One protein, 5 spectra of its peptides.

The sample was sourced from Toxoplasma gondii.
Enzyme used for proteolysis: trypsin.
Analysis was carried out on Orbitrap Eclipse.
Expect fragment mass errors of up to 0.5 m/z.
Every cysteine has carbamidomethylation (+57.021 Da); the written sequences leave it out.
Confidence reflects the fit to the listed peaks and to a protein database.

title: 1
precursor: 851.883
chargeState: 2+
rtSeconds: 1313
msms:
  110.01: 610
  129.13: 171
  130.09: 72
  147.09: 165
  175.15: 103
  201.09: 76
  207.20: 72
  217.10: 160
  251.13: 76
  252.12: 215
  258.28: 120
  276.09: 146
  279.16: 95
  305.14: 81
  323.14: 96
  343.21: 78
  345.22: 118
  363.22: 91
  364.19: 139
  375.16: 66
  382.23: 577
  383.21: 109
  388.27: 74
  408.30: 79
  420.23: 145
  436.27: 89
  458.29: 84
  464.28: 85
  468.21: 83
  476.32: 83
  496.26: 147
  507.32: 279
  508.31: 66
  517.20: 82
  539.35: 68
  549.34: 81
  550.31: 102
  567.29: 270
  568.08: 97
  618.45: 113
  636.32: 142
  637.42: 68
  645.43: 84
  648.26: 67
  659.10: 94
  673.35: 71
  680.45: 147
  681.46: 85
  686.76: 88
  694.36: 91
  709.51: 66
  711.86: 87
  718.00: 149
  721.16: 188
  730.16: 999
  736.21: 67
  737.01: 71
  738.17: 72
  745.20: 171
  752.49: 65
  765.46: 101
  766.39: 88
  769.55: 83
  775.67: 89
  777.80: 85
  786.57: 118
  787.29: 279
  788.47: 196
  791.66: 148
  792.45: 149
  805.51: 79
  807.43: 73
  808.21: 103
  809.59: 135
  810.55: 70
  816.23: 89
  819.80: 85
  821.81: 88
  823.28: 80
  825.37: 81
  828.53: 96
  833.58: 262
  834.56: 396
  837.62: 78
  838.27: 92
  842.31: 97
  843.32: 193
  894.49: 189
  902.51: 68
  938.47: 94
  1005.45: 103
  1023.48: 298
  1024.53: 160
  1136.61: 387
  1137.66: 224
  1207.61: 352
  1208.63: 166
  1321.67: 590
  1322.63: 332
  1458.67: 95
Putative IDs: {"MLHNAIEEEESGSEK": 0.99}
Fragment annotation: imm(H) (110.01), y1-H2O+ (129.13), y1+ (147.09), y2+ (276.09), y3-H2O+ (345.22), y3+ (363.22), b3-H2O+ (364.19), b3+ (382.23), b3+ M+1 (383.21), y4+ (420.23), a4+ (468.21), b4+ (496.26), y5+ (507.32), y5+ M+1 (508.31), a5+ (539.35), b5-H2O+ (549.34), b5-NH3+ (550.31), b5+ (567.29), y6+ (636.32), y6+ M+1 (637.42), b6+ (680.45), b6+ M+1 (681.46), y13++ (730.16), y7+ (765.46), y14++ (786.57), b7-NH3+ (792.45), b7+ (809.59), b7+ M+1 (810.55), y8+ (894.49), b8+ (938.47), y9-H2O+ (1005.45), y9+ (1023.48), y9+ M+1 (1024.53), y10+ (1136.61), y10+ M+1 (1137.66), y11+ (1207.61), y11+ M+1 (1208.63), y12+ (1321.67), y12+ M+1 (1322.63), y13+ (1458.67)

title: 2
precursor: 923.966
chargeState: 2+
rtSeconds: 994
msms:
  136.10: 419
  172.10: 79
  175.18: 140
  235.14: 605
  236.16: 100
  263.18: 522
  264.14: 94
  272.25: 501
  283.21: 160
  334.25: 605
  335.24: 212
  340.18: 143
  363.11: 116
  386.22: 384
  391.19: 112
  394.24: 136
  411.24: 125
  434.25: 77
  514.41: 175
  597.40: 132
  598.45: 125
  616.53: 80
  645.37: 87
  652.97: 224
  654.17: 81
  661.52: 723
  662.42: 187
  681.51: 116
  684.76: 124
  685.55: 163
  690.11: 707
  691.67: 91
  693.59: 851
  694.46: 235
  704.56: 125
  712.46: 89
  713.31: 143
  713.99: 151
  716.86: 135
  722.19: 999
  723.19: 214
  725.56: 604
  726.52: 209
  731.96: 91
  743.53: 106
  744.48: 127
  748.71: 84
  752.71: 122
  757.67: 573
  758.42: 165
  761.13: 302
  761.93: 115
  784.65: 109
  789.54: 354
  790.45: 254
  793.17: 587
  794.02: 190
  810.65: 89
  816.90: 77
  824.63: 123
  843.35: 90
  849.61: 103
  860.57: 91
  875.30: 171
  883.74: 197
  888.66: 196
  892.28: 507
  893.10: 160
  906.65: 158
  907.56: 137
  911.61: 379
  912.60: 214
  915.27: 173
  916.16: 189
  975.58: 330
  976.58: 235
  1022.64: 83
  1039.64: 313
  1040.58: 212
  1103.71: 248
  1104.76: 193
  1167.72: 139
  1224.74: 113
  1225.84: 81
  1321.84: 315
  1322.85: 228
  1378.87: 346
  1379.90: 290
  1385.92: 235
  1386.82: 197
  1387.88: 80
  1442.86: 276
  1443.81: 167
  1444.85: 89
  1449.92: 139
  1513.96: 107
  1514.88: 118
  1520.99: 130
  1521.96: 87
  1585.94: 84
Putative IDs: {"YVAAGPGQQSVQM[Oxidation]KNPR": 0.99}
Fragment annotation: y1+ (175.18), a2+ (235.14), b2+ (263.18), y2+ (272.25), b3+ (334.25), y3+ (386.22), a5+ (434.25), y4+ (514.41), b7+ or y10++ (616.53), y5+ (661.52), y5+ M+1 (662.42), y12++ (693.59), y13++ (722.19), b8+ (744.48), y14++ (757.67), y6+ (789.54), y15++ (793.17), y7+ (888.66), parent-H2O++ (915.27), y8+ (975.58), y8+ M+1 (976.58), y9+ (1103.71), y9+ M+1 (1104.76), y12+ (1385.92), y12+ M+1 (1386.82), y13+ (1442.86), y14+ (1513.96), y14+ M+1 (1514.88)

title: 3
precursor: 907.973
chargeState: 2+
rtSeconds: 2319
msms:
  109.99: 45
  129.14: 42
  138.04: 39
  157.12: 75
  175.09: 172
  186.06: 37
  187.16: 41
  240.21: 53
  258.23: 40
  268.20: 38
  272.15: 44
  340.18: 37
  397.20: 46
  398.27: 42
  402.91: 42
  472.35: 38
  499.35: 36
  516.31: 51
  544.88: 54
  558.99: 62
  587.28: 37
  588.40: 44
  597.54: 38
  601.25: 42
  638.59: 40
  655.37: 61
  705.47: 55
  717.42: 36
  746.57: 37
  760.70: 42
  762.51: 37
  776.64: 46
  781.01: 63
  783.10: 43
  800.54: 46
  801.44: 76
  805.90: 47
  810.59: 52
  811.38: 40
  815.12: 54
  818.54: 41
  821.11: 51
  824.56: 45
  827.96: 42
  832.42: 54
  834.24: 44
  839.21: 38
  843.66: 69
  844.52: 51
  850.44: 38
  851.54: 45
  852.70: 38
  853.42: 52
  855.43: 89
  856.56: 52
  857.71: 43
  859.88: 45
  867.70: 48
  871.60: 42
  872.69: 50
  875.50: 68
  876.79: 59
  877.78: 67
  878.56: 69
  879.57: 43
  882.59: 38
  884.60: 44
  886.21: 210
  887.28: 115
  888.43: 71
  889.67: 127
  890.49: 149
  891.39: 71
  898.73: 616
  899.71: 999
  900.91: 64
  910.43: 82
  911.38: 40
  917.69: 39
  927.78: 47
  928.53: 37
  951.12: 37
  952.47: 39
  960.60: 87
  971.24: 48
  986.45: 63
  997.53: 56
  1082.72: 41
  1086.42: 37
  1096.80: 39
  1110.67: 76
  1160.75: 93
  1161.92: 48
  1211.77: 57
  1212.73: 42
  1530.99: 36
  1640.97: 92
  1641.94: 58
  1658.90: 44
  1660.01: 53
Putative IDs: {"RQLQEAEAALTATQER": 0.99}
Fragment annotation: a1+ (129.14), y1-H2O+ (157.12), y1+ (175.09), b2-NH3+ (268.20), y4-NH3+ (516.31), y5-NH3+ (587.28), b5+ (655.37), y6+ (705.47), y7-H2O+ (800.54), y7-NH3+ (801.44), y7+ (818.54), b7+ (855.43), b7+ M+1 (856.56), y8-H2O+ (871.60), y8+ (889.67), parent-H2O++ (898.73), y9+ (960.60), b9+ (997.53), b10+ (1110.67), y11+ (1160.75), y11+ M+1 (1161.92), b11+ (1211.77), b11+ M+1 (1212.73), y14+ (1530.99), b15+ (1640.97), y15+ (1658.90), y15+ M+1 (1660.01)

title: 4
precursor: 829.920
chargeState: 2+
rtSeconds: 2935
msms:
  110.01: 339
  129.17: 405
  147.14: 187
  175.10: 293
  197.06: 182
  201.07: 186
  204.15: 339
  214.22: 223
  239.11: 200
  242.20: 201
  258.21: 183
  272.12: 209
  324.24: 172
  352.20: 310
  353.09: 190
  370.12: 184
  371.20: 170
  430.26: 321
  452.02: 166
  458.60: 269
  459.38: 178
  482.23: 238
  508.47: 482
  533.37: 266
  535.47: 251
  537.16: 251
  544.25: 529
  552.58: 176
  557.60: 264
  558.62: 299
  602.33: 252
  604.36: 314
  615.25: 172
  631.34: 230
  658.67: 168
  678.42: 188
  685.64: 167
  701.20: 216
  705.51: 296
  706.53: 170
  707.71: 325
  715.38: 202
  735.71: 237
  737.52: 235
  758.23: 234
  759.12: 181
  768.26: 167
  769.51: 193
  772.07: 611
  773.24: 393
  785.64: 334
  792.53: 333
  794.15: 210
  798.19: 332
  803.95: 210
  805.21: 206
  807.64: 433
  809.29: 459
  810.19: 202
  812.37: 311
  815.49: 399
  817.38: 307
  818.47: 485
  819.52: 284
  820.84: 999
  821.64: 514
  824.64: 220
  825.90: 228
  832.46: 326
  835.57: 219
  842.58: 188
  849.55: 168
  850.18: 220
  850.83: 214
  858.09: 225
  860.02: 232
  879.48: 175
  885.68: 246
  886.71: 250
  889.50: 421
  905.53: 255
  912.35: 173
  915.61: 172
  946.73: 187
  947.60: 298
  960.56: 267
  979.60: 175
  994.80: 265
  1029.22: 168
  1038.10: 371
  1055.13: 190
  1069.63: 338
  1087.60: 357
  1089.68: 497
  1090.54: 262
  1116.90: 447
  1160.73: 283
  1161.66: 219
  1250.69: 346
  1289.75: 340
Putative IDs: {"QLQEAEAALTATQER": 0.99}
Fragment annotation: y1+ (175.10), a2+ (214.22), b2+ (242.20), b3-H2O+ (352.20), b3+ (370.12), b4-NH3+ (482.23), y4+ (533.37), y5+ (604.36), y6+ (705.51), y6+ M+1 (706.53), y7+ (818.47), y7+ M+1 (819.52), parent-H2O++ (820.84), y8+ (889.50), y9+ (960.56), y10+ (1089.68), y10+ M+1 (1090.54), y11+ (1160.73), y11+ M+1 (1161.66), y12+ (1289.75)

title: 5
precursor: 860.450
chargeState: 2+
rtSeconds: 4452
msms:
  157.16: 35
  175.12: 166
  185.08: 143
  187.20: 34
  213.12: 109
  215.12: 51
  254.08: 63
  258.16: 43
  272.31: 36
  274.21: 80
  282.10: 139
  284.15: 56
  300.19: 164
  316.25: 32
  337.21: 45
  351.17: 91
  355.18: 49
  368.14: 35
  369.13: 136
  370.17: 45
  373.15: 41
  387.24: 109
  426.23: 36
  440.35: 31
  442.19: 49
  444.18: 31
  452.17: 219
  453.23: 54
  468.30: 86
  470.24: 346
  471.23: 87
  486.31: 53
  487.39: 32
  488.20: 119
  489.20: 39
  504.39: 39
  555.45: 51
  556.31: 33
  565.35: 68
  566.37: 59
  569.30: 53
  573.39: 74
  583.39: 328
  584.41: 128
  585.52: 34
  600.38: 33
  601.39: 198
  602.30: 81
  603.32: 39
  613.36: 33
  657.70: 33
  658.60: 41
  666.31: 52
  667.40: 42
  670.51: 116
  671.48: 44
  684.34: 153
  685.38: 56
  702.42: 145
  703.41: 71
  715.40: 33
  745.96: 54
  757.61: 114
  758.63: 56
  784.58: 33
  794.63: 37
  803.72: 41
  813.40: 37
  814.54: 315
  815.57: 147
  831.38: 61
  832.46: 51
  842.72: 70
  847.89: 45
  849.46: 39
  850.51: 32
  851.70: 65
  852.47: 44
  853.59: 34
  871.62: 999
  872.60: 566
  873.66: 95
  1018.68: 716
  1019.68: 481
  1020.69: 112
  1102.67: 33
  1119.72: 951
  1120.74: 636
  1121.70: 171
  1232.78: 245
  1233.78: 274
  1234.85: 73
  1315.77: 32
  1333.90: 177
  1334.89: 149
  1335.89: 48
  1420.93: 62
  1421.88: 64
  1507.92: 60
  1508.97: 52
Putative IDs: {"DPSSTLTFGGSSPVIVR": 0.99}
Fragment annotation: y1-H2O+ (157.16), y1+ (175.12), a2+ (185.08), b2+ (213.12), a3+ (272.31), y2+ (274.21), b3-H2O+ (282.10), b3+ (300.19), b4-H2O+ (369.13), b4-H2O+ M+1 (370.17), b4+ (387.24), b5-H2O+ (470.24), b5-H2O+ M+1 (471.23), y4+ (486.31), b5+ (488.20), b5+ M+1 (489.20), a6+ (573.39), y5+ or b6-H2O+ (583.39), b6+ (601.39), b6+ M+1 (602.30), y6+ (670.51), y6+ M+1 (671.48), b7-H2O+ (684.34), b7+ (702.42), b7+ M+1 (703.41), y7+ (757.61), y7+ M+1 (758.63), y8+ (814.54), y8+ M+1 (815.57), b8+ (849.46), y9+ (871.62), y9+ M+1 (872.60), y10+ (1018.68), y10+ M+1 (1019.68), y11-NH3+ (1102.67), y11+ (1119.72), y11+ M+1 (1120.74), y12+ (1232.78), y13+ (1333.90), y13+ M+1 (1334.89), y14+ (1420.93), y14+ M+1 (1421.88), y15+ (1507.92), y15+ M+1 (1508.97)

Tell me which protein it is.
Uncharacterized protein (TGME49_226990, S8EXS4).

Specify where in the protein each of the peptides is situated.
YVAAGPGQQSVQMKNPR (19-35), RQLQEAEAALTATQER (292-307), QLQEAEAALTATQER (293-307), MLHNAIEEEESGSEK (314-328), DPSSTLTFGGSSPVIVR (442-458).

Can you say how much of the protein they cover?
Sequence coverage is 10% (65 of 676 residues).